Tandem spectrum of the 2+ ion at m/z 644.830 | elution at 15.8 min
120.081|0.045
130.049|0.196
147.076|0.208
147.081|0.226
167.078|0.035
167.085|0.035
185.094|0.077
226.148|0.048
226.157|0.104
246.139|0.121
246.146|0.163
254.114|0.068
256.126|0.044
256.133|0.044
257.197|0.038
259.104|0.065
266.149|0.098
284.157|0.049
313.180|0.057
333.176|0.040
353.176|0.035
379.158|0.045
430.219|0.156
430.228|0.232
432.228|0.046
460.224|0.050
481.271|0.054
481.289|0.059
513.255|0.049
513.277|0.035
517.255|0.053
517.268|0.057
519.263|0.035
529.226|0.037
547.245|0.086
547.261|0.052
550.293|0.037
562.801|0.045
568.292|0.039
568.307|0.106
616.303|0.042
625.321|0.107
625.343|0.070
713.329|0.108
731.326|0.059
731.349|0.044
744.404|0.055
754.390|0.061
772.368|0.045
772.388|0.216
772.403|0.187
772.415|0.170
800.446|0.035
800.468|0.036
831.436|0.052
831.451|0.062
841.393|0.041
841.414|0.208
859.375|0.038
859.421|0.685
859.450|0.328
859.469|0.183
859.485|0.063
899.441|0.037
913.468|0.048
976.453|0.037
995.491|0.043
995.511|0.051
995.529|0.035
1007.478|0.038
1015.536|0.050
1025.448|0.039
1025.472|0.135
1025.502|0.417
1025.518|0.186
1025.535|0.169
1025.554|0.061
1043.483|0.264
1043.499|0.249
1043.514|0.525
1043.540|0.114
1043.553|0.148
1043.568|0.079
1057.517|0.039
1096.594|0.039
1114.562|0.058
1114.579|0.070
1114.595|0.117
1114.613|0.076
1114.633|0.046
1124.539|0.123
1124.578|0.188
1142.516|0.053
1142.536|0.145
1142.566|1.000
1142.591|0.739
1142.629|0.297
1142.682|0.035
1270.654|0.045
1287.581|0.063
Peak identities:
mz,ion
120.081,imm. F
130.049,y1-NH3
147.076,y1
167.078,internal-PS-H2O
185.094,internal-PS
226.157,b2
246.146,y2
256.126,internal-SPA
266.149,internal-PSV-H2O
284.157,internal-PSV
313.180,b3
333.176,y3
353.176,internal-PSPA
379.158,internal-SGFS
430.219,b9++
430.228,y4
460.224,internal-PASGF
481.271,b5
513.255,b11-H2O++
517.268,y5
547.245,internal-PASGFS
550.293,b6-H2O
562.801,b12-H2O++
568.307,b6
625.321,b7
744.404,a8
754.390,b8-H2O
772.403,b8
831.436,a9
841.414,b9-H2O
859.421,b9
976.453,y10
1025.502,b11-H2O
1043.514,b11
1114.579,a12
1124.578,b12-H2O
1142.536,y12-H2O
1142.591,b12
Putative peptide: KPSPASGFSPSVQ
Probability: 0.99
PTMs: none; Elemental formula: C57H89N15O19; Calculated mass: 1287.6459 Da; Explained intensity: 47%; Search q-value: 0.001; Organism: Homo sapiens

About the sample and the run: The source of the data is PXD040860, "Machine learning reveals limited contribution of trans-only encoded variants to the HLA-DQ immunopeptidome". The sample material stems from Homo sapiens. Recorded for this sample: run type: fraction series; strain: IHW09043; material: HLA-homozygous B lymphoblastoid cells; medium: RPMI with 15% fetal bovine serum and sodium pyruvate; extract: HLA-DQ-bound peptides (SPVL3 antibody affinity eluate); fraction: RP-HPLC fraction 17. No protease digestion was performed before the peptides were measured. Source instrument: TripleTOF 5600.